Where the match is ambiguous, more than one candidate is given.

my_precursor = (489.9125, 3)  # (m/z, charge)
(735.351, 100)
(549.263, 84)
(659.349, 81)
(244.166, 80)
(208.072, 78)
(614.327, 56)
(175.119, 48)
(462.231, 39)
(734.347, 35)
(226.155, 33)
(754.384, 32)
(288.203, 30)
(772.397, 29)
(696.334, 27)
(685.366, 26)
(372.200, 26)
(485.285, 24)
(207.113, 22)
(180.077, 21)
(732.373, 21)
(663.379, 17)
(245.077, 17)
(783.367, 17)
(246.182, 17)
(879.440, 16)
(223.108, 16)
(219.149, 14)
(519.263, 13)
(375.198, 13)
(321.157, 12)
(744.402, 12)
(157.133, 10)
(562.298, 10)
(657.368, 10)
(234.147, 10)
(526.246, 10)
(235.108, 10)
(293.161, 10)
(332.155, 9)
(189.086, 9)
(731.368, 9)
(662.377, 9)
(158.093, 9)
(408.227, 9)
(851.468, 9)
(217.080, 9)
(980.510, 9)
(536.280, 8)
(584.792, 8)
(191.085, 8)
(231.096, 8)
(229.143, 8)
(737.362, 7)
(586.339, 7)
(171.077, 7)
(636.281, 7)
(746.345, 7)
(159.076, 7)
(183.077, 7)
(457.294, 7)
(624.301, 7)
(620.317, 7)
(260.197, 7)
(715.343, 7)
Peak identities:
- y1, 175.119
- y3, 375.198
- y4, 462.231
- y5, 549.263
- y6, 696.334
- y7, 783.367
- b3, 372.200
- b4, 485.285
- b5, 614.327
- b6, 685.366
- b7, 772.397
- y1-NH3, 158.093
- y4-NH3++, 223.108
- b7-H2O, 754.384
- a6, 657.368
- a7, 744.402
Putative peptide: RNTIEASFSSAER (99%)
Chemical formula: C60H98N20O23 | Calculated monoisotopic mass: 1466.7114 Da | Mass error: +2.9 ppm | Matched intensity: 35% | Cleavages seen: 9 of 12 | Precursor neutral mass: 1466.716 Da | Peptide ends: one end was not made by the enzyme | Order not fixed by the main ion series: R1-T3, A11-E12

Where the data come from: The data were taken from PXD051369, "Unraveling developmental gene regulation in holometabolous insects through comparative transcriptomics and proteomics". Organism(s): Bombyx mori. Recorded for this sample: material: whole animal; time: egg, freshly laid (white); stage: egg. The peptides come from proteins digested with trypsin. Instrument: Orbitrap Exploris 480 (fragmentation by HCD).